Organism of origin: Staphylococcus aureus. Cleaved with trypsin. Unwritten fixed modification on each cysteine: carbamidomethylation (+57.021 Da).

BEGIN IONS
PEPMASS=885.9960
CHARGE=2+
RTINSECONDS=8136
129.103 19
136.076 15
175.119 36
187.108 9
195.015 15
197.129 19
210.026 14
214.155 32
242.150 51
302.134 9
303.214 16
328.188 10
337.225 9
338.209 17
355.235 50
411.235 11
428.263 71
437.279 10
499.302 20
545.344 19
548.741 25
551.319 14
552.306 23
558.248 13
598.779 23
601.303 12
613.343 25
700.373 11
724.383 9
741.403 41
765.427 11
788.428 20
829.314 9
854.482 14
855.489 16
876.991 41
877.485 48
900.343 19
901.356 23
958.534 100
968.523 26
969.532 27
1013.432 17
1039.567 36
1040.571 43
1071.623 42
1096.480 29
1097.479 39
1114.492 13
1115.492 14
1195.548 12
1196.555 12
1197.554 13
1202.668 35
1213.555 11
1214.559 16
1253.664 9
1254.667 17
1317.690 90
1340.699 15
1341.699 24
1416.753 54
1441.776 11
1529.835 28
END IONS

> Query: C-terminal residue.
Arginine, R.

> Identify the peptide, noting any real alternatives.
QLLVDMIAVQDLEKR 99%

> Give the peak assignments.
175.119 (y1+), 303.214 (y2+), 545.344 (y4+), 788.428 (y6+), 958.534 (y8+), 1071.623 (y9+), 1202.668 (y10+), 1317.690 (y11+), 1416.753 (y12+), 1529.835 (y13+), 765.427 (y13++), 242.150 (b2+), 355.235 (b3+), 700.373 (b6+), 337.225 (b3-H2O+), 338.209 (b3-NH3+), 437.279 (b4-NH3+), 551.319 (b5-H2O+), 552.306 (b5-NH3+), 214.155 (a2+), 876.991 (p-H2O++), 877.485 (p-NH3++), 328.188 (internal-LVD)
Likely interfering peptide: DSVHSGMDALTVVSDVANIQNAPGVR, 3+, precursor 884.77. Ions: 302.134 (b3+), 428.263 (y4+), 499.302 (y5+), 613.343 (y6+), 741.403 (y7+), 829.314 (b8+), 854.482 (y8+), 968.523 (y9+), 1013.432 (b10+), 1039.567 (y10+), 1114.492 (b11+), 1213.555 (b12+), 1253.664 (y12+), 1340.699 (y13+)